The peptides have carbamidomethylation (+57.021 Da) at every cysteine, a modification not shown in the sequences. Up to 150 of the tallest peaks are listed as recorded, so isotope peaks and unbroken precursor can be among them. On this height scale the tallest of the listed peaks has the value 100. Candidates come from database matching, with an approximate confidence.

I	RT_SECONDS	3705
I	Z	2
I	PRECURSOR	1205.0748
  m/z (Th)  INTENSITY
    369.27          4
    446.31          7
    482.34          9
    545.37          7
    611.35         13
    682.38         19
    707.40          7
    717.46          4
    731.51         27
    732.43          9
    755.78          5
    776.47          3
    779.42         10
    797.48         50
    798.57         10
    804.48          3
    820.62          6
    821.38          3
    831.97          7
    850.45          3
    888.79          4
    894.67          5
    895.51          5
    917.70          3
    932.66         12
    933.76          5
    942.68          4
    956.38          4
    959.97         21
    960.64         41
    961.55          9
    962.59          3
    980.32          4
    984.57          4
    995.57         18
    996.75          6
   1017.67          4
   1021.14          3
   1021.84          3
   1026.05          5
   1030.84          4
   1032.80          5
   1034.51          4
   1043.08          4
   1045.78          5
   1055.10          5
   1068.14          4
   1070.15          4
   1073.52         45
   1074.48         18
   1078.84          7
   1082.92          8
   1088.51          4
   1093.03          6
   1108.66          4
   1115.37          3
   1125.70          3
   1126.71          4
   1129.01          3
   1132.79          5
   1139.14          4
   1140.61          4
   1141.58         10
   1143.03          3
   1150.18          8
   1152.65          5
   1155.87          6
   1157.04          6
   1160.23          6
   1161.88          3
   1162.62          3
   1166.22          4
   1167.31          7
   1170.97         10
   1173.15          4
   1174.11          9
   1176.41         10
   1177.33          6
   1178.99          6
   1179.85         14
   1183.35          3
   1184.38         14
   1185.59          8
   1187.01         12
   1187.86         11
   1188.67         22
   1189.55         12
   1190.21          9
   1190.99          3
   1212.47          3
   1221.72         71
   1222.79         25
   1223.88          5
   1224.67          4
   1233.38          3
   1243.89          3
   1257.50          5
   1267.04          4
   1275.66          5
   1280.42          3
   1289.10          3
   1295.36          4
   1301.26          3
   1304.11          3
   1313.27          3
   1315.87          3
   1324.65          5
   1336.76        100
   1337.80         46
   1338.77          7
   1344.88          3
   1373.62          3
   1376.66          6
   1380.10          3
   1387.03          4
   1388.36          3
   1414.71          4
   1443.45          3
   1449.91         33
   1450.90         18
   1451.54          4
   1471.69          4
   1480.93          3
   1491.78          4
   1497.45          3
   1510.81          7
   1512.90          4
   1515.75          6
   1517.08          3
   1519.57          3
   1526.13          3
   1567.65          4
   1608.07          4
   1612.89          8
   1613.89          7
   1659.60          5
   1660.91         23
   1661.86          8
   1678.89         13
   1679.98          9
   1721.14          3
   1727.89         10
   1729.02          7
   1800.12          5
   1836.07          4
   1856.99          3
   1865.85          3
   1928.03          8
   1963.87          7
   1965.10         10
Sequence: (+26)-DGGLLEADYLDPETYGEVGEIK
P(correct): 0.90
Precursor error: +3.3 ppm | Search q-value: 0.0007 | From protein: Acetylglutamate kinase (argB, P68729) | Location: 103-124 | Taxon: Bacillus subtilis | Residues the ladder does not order: D1-L4, P12-E13, G16-E17, G19-K22
Identified fragments:
- 369.27: b4
- 446.31: y4
- 482.34: b5
- 545.37: y5
- 611.35: b6
- 682.38: b7
- 731.51: y7
- 732.43: y7 isotope
- 779.42: b8-H2O
- 797.48: b8
- 798.57: b8 isotope
- 894.67: y8
- 932.66: a9
- 960.64: b9
- 961.55: b9 isotope
- 995.57: y9
- 996.75: y9 isotope
- 1073.52: b10
- 1074.48: b10 isotope
- 1188.67: b11
- 1189.55: b11 isotope
- 1221.72: y11
- 1222.79: y11 isotope
- 1336.76: y12
- 1337.80: y12 isotope
- 1414.71: b13
- 1449.91: y13
- 1450.90: y13 isotope
- 1515.75: b14
- 1612.89: y14
- 1613.89: y14 isotope
- 1660.91: b15-H2O
- 1661.86: b15-H2O isotope
- 1678.89: b15
- 1679.98: b15 isotope
- 1727.89: y15
- 1729.02: y15 isotope
- 1928.03: y17

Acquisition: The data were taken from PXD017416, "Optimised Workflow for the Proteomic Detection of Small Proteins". The sample originates from Bacillus subtilis subsp. subtilis str. 168. Conditions of this sample: strain: 168 trp+; material: cells (intracellular proteins); extract: Lys-C digest; method: LTQ Orbitrap Elite, CID. Ion dissociation was performed by CID. MS2 resolution: low (0.5 m/z tolerance).